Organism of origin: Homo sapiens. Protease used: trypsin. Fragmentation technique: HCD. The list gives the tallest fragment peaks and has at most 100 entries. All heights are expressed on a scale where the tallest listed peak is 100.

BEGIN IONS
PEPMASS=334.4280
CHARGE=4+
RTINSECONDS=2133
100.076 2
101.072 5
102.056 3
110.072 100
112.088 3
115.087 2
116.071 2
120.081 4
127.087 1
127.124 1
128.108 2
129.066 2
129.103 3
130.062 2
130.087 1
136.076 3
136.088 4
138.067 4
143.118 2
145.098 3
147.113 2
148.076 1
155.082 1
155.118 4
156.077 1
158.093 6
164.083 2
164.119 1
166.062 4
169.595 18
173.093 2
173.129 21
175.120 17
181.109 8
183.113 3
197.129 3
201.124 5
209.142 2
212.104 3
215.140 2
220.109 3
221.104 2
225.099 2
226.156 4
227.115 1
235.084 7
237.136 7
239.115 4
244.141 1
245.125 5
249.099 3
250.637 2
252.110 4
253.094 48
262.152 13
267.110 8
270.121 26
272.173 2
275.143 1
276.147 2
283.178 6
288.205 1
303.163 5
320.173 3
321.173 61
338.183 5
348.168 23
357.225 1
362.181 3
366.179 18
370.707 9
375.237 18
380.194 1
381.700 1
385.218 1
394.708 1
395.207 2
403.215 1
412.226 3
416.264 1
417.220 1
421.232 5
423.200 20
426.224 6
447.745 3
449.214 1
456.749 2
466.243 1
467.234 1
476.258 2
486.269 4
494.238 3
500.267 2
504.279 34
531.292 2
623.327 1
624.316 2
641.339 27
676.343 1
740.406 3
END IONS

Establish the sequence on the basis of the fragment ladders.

The uncharged mass of the precursor at m/z 334.4280 (4+) is 1333.683 Da.

y-ion series, C-terminus onward, starting at 19.018 (water plus a proton):
y1 175.120: +156.102 = R
y2 262.152: +87.032 = S
y3 375.237: +113.085 = L/I
y4 504.279: +129.042 = E
y5 641.339: +137.060 = H
y6 740.406: +99.067 = V
Remainder from the last y ion to MH+: 594.28 = a gap, not read here

For the b series, read from the N-terminus and start from a proton (1.007):
b2 253.094: +252.087 = a gap (could be D + H, in either order)
b3 366.179: +113.085 = L/I
b4 423.200: +57.021 = G
b5 494.238: +71.038 = A

Joining the ladders at b 494.238 and y 740.406: 101.05 = T

Partial sequence: [gap 252.087]LGATVHELSR. Leu and Ile weigh the same, so both are written L.

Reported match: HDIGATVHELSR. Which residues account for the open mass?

252.087 Da is HD, whose residues add up to 252.086.
Its calculated mass is 1333.674 Da, and the precursor gives 1333.683.

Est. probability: 0.99
Labelled peaks: 101.07: internal GA-28, 102.06: immonium E, 110.07: immonium H, 112.09: immonium R-17, 129.07: internal GA, 145.10: internal AT-28, 155.08: internal AT-18, 158.09: y1-17, 173.09: internal AT, 173.13: internal TV-28, 175.12: y1, 183.11: internal TV-18, 201.12: internal TV, 209.14: internal VH-28, 212.10: b4^2+, 225.10: a2, 235.08: b2-18, 237.14: internal VH, 239.12: internal HE-28, 244.14: y2-18, 245.13: y2-17, 249.10: internal HE-18, 253.09: b2, 262.15: y2, 267.11: internal HE, 321.17: y5^2+, 338.18: a3, 348.17: b3-18, 357.23: y3-18, 362.18: internal HEL-18, 366.18: b3, 370.71: y6^2+, 375.24: y3, 380.19: internal HEL, 395.21: a4, 412.23: y7-18^2+, 421.23: y7^2+, 423.20: b4, 447.75: y8-18^2+, 456.75: y8^2+, 466.24: a5, 476.26: y9-18^2+, 486.27: y4-18, 494.24: b5, 504.28: y4, 623.33: y5-18, 624.32: y5-17, 641.34: y5, 676.34: b7-18, 740.41: y6